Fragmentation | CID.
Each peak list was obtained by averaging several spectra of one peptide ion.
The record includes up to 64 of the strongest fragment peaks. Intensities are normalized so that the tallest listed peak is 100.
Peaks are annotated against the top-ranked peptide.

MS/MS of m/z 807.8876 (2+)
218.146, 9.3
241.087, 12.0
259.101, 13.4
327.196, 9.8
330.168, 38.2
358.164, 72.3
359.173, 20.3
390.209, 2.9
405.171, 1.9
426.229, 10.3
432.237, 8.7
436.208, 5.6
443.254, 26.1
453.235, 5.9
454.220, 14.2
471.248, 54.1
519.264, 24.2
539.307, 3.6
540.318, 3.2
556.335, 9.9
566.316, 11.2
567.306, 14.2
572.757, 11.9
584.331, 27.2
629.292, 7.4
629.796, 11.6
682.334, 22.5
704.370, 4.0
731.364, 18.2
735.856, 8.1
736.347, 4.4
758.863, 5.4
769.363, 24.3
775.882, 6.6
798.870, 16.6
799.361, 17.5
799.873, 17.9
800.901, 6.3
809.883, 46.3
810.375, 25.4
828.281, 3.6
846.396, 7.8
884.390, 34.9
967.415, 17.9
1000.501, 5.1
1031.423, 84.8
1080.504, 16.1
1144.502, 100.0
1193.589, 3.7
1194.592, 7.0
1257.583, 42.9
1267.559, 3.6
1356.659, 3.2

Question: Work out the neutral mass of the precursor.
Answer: Evaluating 2 × (m/z − 1.00728) gives 1613.761 Da.

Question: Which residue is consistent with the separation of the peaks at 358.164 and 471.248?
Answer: Peak-to-peak difference 113.084; matches leucine or isoleucine (L/I), residue mass 113.084.

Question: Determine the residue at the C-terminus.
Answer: Residue: lysine (K).

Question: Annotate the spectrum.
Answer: 218.146 is y(2)+ +AK | 432.237 is y(4)+ +DV | 519.264 is y(5)+ +S | 682.334 is y(6)+ +Y | 769.363 is y(7)+ +S | 884.390 is y(8)+ +D | 1031.423 is y(9)+ +M[Oxidation] | 1144.502 is y(10)+ +I | 572.757 is y(10)++ | 1257.583 is y(11)+ +I | 629.292 is y(11)++ | 1356.659 is y(12)+ +V | 735.856 is y(13)++ +N | 259.101 is b(3)+ +GSN | 358.164 is b(4)+ +V | 471.248 is b(5)+ +I | 584.331 is b(6)+ +I | 731.364 is b(7)+ +M[Oxidation] | 846.396 is b(8)+ +D | 967.415 is y(9)-CH4SO+ | 1080.504 is y(10)-CH4SO+ | 1193.589 is y(11)-CH4SO+ | 241.087 is b(3)-H2O+ | 453.235 is b(5)-H2O+ | 454.220 is b(5)-NH3+ | 566.316 is b(6)-H2O+ | 567.306 is b(6)-NH3+ | 330.168 is a(4)+ | 443.254 is a(5)+ | 556.335 is a(6)+ | 775.882 is p-CH4SO++ | 798.870 is p-H2O++ | 799.361 is p-NH3++ | 327.196 is internal-NVI | 359.173 is b(4)+ M+1 | 736.347 is y(13)++ M+1 | 799.873 is p-NH3++ M+1

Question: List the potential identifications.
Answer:
1. GSNVIIM[Oxidation]DSYSDVAK (firm, 99%)

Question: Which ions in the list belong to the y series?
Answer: y2, y4, y5, y6, y7, y8, y9, y10, y11, y12 and y13.

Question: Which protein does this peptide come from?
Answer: Calcium sensing receptor, chloroplastic (B6TVL4), residues 295 to 309.